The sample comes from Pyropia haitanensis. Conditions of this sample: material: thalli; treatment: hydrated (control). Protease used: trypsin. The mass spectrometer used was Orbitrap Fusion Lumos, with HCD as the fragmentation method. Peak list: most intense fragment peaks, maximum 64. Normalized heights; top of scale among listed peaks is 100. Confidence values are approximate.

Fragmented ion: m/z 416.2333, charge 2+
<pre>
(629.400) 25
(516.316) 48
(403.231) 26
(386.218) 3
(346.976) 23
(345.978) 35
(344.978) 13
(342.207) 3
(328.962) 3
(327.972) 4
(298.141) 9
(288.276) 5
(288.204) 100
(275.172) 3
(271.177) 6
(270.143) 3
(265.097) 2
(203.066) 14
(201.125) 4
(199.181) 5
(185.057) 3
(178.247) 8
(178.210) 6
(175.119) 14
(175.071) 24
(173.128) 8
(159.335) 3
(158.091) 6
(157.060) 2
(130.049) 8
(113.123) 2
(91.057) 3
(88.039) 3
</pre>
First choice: DSLLDLR
Conf.: very strong, 99%
Alternative assignments: none found
PTMs: none; Mass error: +2.7 ppm; Cleavages seen: 5 of 6; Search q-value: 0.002; Protein: Uncharacterized protein (I4F81_003525, A0ACC3BSK8); Position in protein: 96-102; Observed mass: 830.452 Da
Matched peaks:
175.119: y1
288.204: y2
403.231: y3
516.316: y4
629.400: y5
203.066: b2
158.091: y1-NH3
271.177: y2-NH3
185.057: b2-H2O
298.141: b3-H2O
88.039: a1
175.071: a2
173.128: internal SL-CO
201.125: internal SL